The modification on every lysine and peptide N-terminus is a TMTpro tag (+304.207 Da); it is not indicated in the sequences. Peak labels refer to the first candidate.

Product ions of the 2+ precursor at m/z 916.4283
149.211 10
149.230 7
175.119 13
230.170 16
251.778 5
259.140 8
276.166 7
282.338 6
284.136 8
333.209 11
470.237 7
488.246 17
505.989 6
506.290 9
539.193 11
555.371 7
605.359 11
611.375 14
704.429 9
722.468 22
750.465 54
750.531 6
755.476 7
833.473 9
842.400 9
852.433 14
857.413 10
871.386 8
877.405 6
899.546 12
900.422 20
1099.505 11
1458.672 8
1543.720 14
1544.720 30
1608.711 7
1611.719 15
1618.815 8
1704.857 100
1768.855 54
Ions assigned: y1 (175.119), y2-NH3 (259.140), y2 (276.166), y4-CH4SO (488.246), b3 (506.290), b4 (605.359), b5 (704.429), b6 (833.473)
Candidate: GGSVVEM[Oxidation]QGDEM[Oxidation]TR
Estimated confidence: highly likely
Lower-ranked matches: nothing close
Explained intensity: 14%
Bond coverage: 6 of 13
Observed mass: 1830.842 Da
Stretches of unproven order: G1-S3, M7-M12

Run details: The biological source of the sample is Mus musculus. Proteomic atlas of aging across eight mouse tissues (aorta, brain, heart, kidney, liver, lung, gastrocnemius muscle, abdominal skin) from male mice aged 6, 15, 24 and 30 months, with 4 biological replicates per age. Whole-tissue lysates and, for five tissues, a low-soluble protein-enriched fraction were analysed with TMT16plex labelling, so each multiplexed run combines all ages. Conditions of this sample: strain: C57BL/6J; genotype: wild type; mixed in run: ages 6, 15, 24 and 30 months. Proteolytic enzyme: trypsin. Spectra from Orbitrap Fusion Lumos.